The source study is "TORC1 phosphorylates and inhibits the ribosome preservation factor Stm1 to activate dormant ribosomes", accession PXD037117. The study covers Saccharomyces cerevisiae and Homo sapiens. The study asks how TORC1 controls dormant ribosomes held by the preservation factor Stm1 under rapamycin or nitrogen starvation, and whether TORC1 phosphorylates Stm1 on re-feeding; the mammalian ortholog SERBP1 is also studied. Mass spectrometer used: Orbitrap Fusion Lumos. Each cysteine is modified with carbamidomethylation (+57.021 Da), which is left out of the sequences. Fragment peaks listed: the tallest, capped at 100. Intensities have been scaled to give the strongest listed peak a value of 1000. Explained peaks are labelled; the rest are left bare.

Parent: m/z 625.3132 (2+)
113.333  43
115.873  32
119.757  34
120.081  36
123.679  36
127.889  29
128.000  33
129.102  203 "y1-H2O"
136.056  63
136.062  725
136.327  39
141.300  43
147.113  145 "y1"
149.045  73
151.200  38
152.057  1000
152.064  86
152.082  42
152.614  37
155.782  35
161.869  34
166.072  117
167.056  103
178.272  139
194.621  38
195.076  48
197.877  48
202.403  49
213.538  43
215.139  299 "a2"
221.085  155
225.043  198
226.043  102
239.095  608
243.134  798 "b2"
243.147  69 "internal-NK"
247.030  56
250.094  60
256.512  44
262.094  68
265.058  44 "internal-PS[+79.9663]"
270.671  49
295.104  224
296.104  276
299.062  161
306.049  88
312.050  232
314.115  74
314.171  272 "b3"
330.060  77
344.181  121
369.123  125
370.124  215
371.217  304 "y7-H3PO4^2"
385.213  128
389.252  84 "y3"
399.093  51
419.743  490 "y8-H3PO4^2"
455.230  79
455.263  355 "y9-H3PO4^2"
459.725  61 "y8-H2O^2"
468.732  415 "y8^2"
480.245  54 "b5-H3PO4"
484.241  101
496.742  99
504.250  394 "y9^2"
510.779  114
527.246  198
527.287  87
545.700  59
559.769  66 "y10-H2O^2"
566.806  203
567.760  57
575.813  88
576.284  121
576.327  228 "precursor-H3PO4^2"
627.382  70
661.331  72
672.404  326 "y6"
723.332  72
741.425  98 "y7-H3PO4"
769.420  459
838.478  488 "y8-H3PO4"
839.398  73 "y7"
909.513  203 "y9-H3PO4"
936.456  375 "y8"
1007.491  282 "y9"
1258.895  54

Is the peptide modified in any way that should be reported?
Yes. Modification entry: phosphorylation on S5.

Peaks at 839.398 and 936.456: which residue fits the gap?
It works out to 97.058, which fits proline (P) (residue mass 97.053).

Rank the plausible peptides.
IEAPS[+79.9663]PSVNKK
Confidence: 0.99

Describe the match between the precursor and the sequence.
Error in ppm: +0.3 (calculated m/z 625.3130).

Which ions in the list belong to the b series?
b2 and b3.